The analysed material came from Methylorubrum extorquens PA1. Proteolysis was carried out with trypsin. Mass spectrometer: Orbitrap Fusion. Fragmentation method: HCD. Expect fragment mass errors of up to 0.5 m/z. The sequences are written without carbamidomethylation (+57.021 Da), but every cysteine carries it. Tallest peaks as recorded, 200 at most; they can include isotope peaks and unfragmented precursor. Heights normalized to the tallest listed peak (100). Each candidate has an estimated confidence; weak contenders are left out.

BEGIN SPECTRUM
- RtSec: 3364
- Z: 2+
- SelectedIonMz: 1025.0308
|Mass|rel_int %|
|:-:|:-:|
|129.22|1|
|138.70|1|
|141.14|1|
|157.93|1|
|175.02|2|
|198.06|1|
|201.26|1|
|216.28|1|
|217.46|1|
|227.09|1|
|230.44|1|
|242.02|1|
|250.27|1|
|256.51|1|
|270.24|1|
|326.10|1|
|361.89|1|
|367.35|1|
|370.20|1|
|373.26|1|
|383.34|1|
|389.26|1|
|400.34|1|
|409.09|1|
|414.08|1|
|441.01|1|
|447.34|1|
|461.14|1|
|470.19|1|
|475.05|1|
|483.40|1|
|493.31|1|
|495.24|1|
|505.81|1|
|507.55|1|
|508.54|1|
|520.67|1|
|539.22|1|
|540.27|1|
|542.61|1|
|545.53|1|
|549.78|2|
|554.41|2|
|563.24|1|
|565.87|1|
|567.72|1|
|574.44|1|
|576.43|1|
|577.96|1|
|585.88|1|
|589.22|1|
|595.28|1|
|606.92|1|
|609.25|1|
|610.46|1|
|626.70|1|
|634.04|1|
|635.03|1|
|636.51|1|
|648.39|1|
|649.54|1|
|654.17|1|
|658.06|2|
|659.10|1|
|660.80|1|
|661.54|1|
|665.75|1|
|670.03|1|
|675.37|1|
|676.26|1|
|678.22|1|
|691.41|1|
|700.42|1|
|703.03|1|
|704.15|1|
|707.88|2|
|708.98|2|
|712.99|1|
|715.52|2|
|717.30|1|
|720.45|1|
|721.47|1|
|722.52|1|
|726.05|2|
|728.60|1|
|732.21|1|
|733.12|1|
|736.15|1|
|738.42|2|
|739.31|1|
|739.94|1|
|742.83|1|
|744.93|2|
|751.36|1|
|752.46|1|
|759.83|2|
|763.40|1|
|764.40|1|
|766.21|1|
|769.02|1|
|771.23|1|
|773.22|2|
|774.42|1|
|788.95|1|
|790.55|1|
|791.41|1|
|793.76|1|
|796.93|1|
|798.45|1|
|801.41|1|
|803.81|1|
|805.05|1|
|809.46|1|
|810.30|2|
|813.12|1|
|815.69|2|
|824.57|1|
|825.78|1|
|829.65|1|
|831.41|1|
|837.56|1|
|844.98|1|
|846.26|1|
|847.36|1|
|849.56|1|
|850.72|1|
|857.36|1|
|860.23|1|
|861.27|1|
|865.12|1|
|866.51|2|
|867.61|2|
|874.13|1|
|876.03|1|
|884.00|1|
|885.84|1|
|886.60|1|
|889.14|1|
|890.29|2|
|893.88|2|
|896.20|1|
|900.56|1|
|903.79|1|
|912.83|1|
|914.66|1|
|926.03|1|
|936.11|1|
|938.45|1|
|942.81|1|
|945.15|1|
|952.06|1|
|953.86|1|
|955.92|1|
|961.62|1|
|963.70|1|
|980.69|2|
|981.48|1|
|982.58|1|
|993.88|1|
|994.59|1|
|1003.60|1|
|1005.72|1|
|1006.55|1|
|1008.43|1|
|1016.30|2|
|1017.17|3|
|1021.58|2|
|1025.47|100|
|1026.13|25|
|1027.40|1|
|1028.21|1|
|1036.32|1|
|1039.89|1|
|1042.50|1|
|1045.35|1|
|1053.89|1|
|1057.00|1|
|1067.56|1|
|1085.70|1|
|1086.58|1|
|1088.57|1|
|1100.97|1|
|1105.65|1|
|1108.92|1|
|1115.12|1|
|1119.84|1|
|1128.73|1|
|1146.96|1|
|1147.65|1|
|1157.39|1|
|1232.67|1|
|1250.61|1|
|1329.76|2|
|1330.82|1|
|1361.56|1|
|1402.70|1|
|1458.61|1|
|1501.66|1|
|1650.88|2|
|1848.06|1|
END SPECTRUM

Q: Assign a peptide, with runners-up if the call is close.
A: GLTRYEPFGSGAGASVVPGAR
Probability: 95%

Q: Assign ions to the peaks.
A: 175.02 y1 | 400.34 y4 | 574.44 b5-17 | 720.45 b6 | 1003.60 b9-18 | 1016.30 parent-18(2+) | 1021.58 b9 | 1085.70 y13 | 1086.58 y13 13C | 1147.65 b11-18 | 1232.67 y14 | 1329.76 y15 | 1330.82 y15 13C | 1458.61 y16

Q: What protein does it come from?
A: Cell envelope protein SmpA (BK022_07570, A0A1S1P753), residues 142 to 162.

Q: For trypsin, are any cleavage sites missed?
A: 1 in total, after R4.

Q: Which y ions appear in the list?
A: y1, y4, y13, y14, y15 and y16.